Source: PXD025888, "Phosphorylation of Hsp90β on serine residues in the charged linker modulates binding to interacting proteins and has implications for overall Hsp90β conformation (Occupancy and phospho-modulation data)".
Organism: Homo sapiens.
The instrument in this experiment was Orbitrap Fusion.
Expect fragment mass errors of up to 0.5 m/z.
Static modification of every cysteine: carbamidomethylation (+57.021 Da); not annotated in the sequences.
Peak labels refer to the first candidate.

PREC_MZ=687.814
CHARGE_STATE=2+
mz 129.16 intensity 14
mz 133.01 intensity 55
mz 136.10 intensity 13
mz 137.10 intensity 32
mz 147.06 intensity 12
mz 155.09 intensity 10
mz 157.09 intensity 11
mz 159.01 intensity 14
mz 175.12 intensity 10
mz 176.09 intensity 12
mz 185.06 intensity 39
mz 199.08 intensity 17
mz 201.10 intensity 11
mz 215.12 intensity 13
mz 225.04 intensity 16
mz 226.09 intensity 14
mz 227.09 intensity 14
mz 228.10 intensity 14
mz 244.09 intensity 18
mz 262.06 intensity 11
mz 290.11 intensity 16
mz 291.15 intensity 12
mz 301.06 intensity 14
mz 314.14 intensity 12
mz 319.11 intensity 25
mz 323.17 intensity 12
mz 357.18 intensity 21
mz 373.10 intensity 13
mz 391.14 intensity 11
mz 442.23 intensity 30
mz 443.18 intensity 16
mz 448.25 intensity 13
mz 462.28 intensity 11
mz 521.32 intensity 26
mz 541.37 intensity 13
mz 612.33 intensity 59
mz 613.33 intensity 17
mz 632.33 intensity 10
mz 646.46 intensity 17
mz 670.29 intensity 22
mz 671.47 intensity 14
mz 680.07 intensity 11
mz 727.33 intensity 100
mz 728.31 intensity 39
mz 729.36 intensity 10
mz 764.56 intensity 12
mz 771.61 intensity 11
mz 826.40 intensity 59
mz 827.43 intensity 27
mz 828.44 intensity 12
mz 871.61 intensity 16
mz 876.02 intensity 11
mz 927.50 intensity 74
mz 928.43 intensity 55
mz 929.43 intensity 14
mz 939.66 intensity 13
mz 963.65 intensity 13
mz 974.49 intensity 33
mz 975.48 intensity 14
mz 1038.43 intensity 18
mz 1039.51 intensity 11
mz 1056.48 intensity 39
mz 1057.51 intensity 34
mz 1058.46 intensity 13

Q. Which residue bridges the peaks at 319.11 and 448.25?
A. Here the gap is 129.14, a match for glutamate (E) with its residue mass of 129.04.

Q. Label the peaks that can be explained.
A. y1 +R[Label:13C(6)15N(4)] 185.06, y2 +E 314.14, y3 +Q 442.23, y4 +V 541.37, y5 +A 612.33, y6 +D 727.33, y7 +V 826.40, y8 +T 927.50, y9 +E 1056.48, b2 +TG 159.01, b3 +C 319.11, b4 +E 448.25, b3-H2O 301.06, y5+i 613.33, y6+i 728.31, y7+i 827.43, y8+i 928.43

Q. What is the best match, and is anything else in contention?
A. {"TGCETVDAVQER[Label:13C(6)15N(4)]": "99%"}